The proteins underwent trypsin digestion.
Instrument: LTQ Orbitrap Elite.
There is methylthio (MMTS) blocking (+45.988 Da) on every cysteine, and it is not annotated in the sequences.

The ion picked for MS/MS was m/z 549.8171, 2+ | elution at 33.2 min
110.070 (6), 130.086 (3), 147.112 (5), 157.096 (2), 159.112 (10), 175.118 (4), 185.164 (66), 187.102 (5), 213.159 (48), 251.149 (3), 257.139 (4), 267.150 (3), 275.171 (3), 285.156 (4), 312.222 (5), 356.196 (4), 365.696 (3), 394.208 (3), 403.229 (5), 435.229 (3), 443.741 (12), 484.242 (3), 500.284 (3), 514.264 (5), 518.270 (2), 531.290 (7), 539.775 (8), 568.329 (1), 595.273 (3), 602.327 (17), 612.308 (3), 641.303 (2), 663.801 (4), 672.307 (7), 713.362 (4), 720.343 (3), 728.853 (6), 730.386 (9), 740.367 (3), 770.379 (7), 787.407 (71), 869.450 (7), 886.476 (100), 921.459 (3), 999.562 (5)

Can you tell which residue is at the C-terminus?
Lysine (K).

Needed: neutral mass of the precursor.
Result 1097.620 Da; calc: (m/z − 1.00728) × 2.

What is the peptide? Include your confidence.
VIVGQAQQQK
How sure: confident, 99%

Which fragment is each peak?
m/z 886.48: y8
m/z 787.41: y7
m/z 185.16: a2
m/z 213.16: b2
m/z 602.33: y5
m/z 443.74: y8^2+
m/z 730.39: y6
m/z 869.45: y8-NH3
m/z 770.38: y7-NH3
m/z 531.29: y4
m/z 403.23: y3
m/z 999.56: y9
m/z 514.26: y4-NH3
m/z 147.11: y1
m/z 713.36: y6-NH3
m/z 285.16: int VGQ
m/z 356.20: int VGQA
m/z 435.23: y8-NH3^2+
m/z 500.28: y9^2+
m/z 130.09: y1-NH3
m/z 275.17: y2
m/z 365.70: y6^2+
m/z 394.21: y7^2+
m/z 157.10: int VG

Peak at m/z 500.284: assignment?
Peak at m/z 500.284, assigned y9^2+: the last 9 residues (IVGQAQQQK), charge 2+.

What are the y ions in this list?
y1, y2, y3, y4, y5, y6, y7, y8 and y9.